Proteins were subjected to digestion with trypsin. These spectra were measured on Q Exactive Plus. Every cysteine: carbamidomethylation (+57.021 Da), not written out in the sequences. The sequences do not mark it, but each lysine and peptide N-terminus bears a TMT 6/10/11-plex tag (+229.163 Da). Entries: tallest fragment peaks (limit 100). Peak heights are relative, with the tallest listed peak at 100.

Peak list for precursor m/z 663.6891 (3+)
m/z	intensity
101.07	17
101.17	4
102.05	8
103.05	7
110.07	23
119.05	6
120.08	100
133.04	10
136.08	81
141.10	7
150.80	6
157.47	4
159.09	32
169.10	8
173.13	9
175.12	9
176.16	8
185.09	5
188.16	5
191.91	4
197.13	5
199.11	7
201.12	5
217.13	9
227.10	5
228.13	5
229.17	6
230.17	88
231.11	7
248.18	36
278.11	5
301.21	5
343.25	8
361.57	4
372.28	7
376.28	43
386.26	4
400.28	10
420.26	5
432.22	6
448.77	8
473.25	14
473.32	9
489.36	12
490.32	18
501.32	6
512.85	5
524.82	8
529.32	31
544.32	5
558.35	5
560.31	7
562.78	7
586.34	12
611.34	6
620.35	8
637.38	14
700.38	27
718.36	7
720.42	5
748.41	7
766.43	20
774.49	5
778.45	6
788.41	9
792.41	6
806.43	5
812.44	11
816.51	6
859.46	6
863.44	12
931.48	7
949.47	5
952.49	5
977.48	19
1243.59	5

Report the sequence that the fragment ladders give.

Given a precursor m/z of 663.6891 and a charge of 3+, the neutral mass equals 1988.045 Da.

Here is the y series, read from the C-terminus and starting from water plus a proton (19.018):
y1 376.28: +357.26 = K(+229.16)
y2 490.32: +114.04 = N
y3 637.38: +147.06 = F
y4 766.43: +129.05 = E
How far from the last y ion to MH+? 1222.62 = unidentified residues

b fragments, read from the N-terminus, starting with one proton (1.007):
b2 473.25: +472.24 = maybe D + Q, or E + N, after taking off the terminal +229.16; order not shown
b3 586.34: +113.09 = L/I
b4 700.38: +114.04 = N
b5 863.44: +163.06 = Y
b6 977.48: +114.04 = N

Between the cleavages of b 977.48 and y 766.43, by the precursor mass: 246.15 = maybe F + V; order not shown

What the steps support is [472.24 Da]LNYN[246.15 Da]EFNK; they leave the rest open. L = Leu or Ile.

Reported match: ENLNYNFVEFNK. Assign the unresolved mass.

[TMT6plex]-EN accounts for the 472.24 gap (calc. 472.248).
FV accounts for the 246.15 gap (calc. 246.137).
The whole peptide comes to 1988.041 Da, against 1988.045 measured.

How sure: 0.99
Peaks accounted for: imm E (102.05), imm F (120.08), imm Y (136.08), intact tag (230.17), y1 (376.28), b2 (473.25), y2 (490.32), a3 (558.35), b3 (586.34), y3 (637.38), b4 (700.38), y4-H2O (748.41), y4 (766.43), b5 (863.44), b6 (977.48)